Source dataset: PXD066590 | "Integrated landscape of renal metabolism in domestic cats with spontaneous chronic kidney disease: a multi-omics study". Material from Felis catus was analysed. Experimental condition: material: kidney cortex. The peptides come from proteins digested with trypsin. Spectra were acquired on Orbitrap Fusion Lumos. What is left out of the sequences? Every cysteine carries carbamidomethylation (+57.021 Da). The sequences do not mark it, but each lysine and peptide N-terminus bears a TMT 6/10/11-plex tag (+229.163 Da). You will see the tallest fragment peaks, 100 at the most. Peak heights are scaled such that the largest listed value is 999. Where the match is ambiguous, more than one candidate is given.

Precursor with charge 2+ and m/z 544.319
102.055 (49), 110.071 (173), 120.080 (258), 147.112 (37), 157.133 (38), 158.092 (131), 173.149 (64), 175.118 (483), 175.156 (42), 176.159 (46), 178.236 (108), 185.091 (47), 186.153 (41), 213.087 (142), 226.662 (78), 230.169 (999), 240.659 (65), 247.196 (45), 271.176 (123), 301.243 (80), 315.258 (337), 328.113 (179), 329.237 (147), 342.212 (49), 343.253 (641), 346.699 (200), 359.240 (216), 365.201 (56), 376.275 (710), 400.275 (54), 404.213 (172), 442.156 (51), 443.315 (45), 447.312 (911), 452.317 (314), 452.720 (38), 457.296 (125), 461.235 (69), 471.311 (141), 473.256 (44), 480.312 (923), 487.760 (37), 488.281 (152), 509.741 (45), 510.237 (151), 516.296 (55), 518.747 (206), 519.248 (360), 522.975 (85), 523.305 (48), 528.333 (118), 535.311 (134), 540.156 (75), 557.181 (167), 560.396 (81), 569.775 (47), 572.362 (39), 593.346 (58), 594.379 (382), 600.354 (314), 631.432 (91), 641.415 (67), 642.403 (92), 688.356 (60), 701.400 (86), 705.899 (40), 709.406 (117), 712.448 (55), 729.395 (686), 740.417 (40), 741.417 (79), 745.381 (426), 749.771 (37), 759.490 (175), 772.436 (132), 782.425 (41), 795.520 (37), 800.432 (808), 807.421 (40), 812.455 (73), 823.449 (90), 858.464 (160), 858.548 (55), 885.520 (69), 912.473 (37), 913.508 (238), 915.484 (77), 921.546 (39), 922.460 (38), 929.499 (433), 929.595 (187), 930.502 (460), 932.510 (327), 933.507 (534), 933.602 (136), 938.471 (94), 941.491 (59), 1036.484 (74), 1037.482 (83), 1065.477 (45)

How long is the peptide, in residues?
Number of residues: 8.

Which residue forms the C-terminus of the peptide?
Arginine, i.e. R.

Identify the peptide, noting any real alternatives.
LGAEEALR (prob. 0.99)

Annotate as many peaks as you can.
* 230.169 = intact tag
* 800.432 = b6
* 729.395 = b5
* 343.253 = b1
* 175.118 = y1
* 745.381 = y7
* 315.258 = a1
* 600.354 = b4
* 913.508 = b7
* 359.240 = y3
* 488.281 = y4
* 471.311 = b3
* 535.311 = precursor-18(2+)
* 772.436 = a6
* 158.092 = y1-17
* 271.176 = y2-17
* 701.400 = a5
* 885.520 = a7
* 688.356 = y6
* 400.275 = b2
* 102.055 = imm E
* 342.212 = y3-17
* 443.315 = a3
* 782.425 = b6-18
* 572.362 = a4

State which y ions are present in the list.
y1, y3, y4, y6 and y7.

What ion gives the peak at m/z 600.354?
The peak at m/z 600.354 is the ion b4, which here means the first 4 residues (LGAE), charge 1+.